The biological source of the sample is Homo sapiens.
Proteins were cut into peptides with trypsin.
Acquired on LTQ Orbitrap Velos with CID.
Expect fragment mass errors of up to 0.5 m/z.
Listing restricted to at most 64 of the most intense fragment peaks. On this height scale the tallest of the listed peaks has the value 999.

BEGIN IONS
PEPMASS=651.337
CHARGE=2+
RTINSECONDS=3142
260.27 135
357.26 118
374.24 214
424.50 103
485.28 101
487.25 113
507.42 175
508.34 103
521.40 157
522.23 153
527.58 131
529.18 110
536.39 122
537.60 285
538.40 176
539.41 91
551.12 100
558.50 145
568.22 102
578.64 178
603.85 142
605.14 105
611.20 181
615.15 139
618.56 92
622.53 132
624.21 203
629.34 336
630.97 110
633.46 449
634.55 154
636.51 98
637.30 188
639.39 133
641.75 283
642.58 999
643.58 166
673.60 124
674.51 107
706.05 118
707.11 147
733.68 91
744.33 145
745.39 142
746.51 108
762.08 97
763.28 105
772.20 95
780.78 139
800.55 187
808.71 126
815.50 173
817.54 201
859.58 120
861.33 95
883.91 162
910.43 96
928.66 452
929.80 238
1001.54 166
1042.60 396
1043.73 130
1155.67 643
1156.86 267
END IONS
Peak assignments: 260.27 is y(2), 374.24 is y(3), 487.25 is y(4), 558.50 is y(5), 817.54 is y(8), 357.26 is b(4), 485.28 is b(5), 629.34 is b(7), 815.50 is b(9), 928.66 is b(10), 1042.60 is b(11), 1155.67 is b(12), 642.58 is p-H2O++, 929.80 is b(10) 13C, 1043.73 is b(11) 13C, 1156.86 is b(12) 13C
Match: VSGLQGSDALNIQ
Reliability: 99%
Chemical formula: C54H92N16O21
Matched intensity: 40%
Backbone bonds with an ion: 8 of 12
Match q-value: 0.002
Source protein: Transcription factor Sp1 (SP1, P08047)
Protein positions: 359-371
Neutral mass: 1300.659 Da
Cleavage: one end was not made by the enzyme